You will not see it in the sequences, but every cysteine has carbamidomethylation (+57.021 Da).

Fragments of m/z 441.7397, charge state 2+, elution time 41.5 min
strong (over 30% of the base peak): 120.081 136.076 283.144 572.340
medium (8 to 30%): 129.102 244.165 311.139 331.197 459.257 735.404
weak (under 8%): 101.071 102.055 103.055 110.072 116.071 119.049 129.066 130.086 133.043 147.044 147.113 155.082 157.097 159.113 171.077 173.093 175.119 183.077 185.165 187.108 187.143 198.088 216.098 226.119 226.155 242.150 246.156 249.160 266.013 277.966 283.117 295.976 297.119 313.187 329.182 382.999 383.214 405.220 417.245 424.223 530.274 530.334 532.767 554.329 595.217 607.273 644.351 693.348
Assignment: FYLQSPK
Estimated confidence: high
Alternative assignments: none found
Chemical formula: C43H63N9O11; Precursor mass error: +0.2 ppm; Explained intensity: 80%; Cleavages seen: 6 of 6
What each peak is:
101.07 → immonium Q
120.08 → immonium F
129.10 → y1-H2O
130.09 → y1-NH3
136.08 → immonium Y
147.11 → y1
198.09 → QS-H2O internal
216.10 → QS internal
226.16 → y2-H2O
242.15 → LQ internal
244.17 → y2
283.14 → a2
311.14 → b2
313.19 → y3-H2O
329.18 → LQS internal
331.20 → y3
424.22 → b3
459.26 → y4
554.33 → y5-H2O
572.34 → y5
735.40 → y6

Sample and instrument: This sample is of Felis catus origin. For digestion, trypsin was used. Fragmentation was carried out by HCD, with Q Exactive as the instrument.